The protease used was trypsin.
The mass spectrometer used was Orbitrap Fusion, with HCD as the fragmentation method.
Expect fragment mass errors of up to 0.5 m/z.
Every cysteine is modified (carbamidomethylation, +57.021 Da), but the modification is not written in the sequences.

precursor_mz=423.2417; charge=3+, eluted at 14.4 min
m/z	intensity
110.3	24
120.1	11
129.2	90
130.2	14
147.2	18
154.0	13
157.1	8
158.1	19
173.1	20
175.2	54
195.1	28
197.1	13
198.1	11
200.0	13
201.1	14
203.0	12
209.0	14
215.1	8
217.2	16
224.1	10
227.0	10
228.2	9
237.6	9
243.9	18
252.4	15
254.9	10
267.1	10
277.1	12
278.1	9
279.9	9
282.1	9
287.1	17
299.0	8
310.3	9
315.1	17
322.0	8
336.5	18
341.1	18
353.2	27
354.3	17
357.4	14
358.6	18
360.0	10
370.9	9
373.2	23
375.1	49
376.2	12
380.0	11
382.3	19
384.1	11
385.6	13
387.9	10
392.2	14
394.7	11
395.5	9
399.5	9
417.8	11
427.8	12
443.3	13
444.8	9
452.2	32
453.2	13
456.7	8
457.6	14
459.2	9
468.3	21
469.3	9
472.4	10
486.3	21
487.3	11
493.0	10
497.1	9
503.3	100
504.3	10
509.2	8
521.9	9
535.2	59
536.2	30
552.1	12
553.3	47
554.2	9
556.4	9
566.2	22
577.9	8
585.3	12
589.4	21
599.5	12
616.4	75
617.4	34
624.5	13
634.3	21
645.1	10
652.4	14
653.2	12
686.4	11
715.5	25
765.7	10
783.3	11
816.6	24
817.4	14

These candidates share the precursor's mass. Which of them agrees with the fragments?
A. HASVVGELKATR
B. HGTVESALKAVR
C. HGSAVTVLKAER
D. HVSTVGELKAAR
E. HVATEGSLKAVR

Option: C; peptide: HGSAVTVLKAER.

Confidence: confident
Peak annotations: y1-H2O at 157.1, y1-NH3 at 158.1, y1 at 175.2, b2 at 195.1, b6(2+) at 277.1, b3 at 282.1, b4 at 353.2, y3 at 375.1, y3 isotope at 376.2, b5 at 452.2, b5 isotope at 453.2, y4 at 503.3, y4 isotope at 504.3, b6 at 553.3, b6 isotope at 554.2, y5 at 616.4, y5 isotope at 617.4, b7 at 652.4, y6 at 715.5, y7 at 816.6, y7 isotope at 817.4